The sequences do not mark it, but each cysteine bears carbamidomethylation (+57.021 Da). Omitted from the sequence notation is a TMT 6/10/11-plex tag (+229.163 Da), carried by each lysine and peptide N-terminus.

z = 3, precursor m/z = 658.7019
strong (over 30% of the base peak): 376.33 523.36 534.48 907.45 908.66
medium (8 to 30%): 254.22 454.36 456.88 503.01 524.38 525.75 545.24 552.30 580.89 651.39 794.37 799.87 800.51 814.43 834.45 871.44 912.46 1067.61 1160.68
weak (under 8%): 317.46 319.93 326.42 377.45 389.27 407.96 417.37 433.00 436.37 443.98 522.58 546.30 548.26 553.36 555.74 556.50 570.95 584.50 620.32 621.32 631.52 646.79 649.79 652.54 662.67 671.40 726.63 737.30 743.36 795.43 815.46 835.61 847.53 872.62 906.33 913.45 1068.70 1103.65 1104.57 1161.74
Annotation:
376.33: y1 +K
523.36: y2 +F
651.39: y3 +Q
814.43: y4 +Y
871.44: y5 +G
436.37: y5++
1067.61: y7 +PV
534.48: y7++
737.30: b4
794.37: b5 +G
907.45: b6 +L
454.36: b6++
503.01: b7++ +P
1103.65: b8 +V
552.30: b8++
1160.68: b9 +G
580.89: b9++
799.87: b12++ +YQF
525.75: y7-NH3++ or y7-H2O++
377.45: y1 iso1
524.38: y2 iso1
652.54: y3 iso1
795.43: b5 iso1
815.46: y4 iso1
872.62: y5 iso1
1068.70: y7 iso1
1104.57: b8 iso1
1161.74: b9 iso1
Match: YCLAGLPVGYQFK, confident
Modifications: only the fixed ones; Formula: C88[13C]8H146N18[15N]2O22S; Error: -0.6 ppm; Source protein: Protein sidekick-2 (SDK2, Q58EX2); Residues: 730-742; Precursor neutral mass: 1973.084 Da; Order not fixed by the main ion series: Y1-A4

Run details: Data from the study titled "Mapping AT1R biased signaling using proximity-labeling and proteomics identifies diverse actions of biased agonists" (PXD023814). In terms of species, the sample is from Homo sapiens. The sample: material: cells (streptavidin-enriched proximity-labeled proteins); genotype: doxycycline-inducible AT1R-APEX overexpression; extract: biotin-streptavidin enrichment; method: TMT multiplexed labeling, Orbitrap. The enzyme used for digestion was trypsin. Frag. method: CID. The fragment scans are low resolution (about ±0.5 m/z).